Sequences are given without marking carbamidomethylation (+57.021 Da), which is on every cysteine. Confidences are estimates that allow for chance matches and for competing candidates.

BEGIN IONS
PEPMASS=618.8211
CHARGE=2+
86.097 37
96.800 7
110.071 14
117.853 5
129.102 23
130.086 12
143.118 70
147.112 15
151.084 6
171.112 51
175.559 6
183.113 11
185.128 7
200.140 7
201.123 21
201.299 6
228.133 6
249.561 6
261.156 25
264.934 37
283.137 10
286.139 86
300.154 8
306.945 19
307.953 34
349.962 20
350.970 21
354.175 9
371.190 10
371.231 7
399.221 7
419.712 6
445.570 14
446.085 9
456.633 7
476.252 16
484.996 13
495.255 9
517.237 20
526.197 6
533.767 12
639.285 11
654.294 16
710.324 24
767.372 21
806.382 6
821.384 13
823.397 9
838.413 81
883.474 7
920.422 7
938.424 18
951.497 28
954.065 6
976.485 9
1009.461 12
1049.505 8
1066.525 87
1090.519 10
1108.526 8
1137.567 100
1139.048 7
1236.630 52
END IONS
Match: not identified
Precursor neutral mass: 1235.628 Da

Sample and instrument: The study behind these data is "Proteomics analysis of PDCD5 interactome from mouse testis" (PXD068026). The sample was prepared from Mus musculus. Experimental condition: material: testis; genotype: wild type; extract: PDCD5 immunoprecipitate. Enzyme used for proteolysis: trypsin. Instrument | Q Exactive Plus. Fragment peaks have been charge-reduced to 1+ wherever their charge could be determined.